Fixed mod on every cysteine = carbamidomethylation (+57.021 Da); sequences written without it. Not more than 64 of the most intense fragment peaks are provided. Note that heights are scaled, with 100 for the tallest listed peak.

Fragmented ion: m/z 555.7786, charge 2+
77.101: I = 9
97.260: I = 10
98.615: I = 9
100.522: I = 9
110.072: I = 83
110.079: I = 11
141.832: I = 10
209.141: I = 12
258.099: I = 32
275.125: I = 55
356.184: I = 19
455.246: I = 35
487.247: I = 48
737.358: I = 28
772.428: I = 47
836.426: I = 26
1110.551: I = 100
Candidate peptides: {"HHVNISM[Oxidation]TR": "90%"}
Calculated mass: 1109.5400 Da | Error: +2.4 ppm | Matched intensity: 81% | Cleavages seen: 3 of 8 | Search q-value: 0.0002 | Protein: Branched-chain-amino-acid aminotransferase (ilvE, O86428) | Protein's organism: Pseudomonas aeruginosa | Precursor neutral mass: 1109.543 Da
Annotation: Imm-H = 110.072, b2 = 275.125, b3-H2O = 356.184, y8-CH4SO^2 = 455.246, y8^2 = 487.247, y6 = 737.358, y7-CH4SO = 772.428, y7 = 836.426, p = 1110.551

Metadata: Sample species: Pseudomonas aeruginosa BWHPSA046. The sample: strain: PAO1; material: total cell lysate; extract: streptavidin enrichment of desthiobiotin-clicked proteins. The proteins were cleaved with trypsin. MS instrument: Q Exactive Plus. Fragment peaks have been charge-reduced to 1+ wherever their charge could be determined.